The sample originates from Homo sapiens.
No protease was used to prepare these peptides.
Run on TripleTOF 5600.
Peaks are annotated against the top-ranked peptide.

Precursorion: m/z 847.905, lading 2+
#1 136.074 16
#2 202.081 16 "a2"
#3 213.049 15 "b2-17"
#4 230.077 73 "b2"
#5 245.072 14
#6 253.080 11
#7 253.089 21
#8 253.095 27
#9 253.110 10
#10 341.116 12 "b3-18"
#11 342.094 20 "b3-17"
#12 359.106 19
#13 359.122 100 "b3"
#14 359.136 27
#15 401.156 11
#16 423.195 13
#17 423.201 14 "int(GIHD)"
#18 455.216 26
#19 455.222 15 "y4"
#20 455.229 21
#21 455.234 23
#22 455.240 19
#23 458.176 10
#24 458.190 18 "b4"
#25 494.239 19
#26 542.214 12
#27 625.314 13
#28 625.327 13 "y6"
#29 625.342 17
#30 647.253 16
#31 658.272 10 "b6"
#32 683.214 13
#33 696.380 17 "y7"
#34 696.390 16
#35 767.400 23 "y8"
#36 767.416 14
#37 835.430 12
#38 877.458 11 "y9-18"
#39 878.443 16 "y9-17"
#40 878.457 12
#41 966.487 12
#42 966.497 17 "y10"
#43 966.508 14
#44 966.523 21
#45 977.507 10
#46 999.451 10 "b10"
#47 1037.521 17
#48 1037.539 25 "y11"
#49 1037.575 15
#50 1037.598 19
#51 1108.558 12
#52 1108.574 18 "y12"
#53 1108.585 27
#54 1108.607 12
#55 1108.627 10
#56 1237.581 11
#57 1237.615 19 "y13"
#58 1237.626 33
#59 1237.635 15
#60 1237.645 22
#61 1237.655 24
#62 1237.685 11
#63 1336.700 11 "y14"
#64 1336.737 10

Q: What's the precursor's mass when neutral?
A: From (m/z − 1.00728) × 2 we get 1693.795 Da.

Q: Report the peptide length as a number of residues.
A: Residue count: 17.

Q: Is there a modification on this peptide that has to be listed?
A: No, nothing to report.

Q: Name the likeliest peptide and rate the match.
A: {"NDEVEAAAQAAGIHDAI": "99%"}